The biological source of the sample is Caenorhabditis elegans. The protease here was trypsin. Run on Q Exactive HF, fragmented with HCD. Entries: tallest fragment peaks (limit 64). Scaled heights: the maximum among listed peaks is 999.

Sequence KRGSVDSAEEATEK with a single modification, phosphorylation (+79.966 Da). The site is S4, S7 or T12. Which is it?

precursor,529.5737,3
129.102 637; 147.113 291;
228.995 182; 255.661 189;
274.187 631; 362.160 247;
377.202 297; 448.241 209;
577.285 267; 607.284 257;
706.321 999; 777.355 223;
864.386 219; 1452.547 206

The modified residue is S4: KRGS(+79.97)VDSAEEATEK. There is a fit between b6(2+) at 362.160 and y8 at 864.386 and S4, and none between b6(2+) at 362.160 and y8 at 864.386 and S7. Take y3 at 377.202, y5 at 577.285 and y6 at 706.321: this evidence fits S4 and not T12.

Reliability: confident
Fragment assignments: y6 706.321; y1-18 129.102; y3 377.202; y1 147.113; y5 577.285; b12-98(2+) 607.284; b6(2+) 362.160; y7 777.355; y8 864.386; y4 448.241; b5-98(2+) 255.661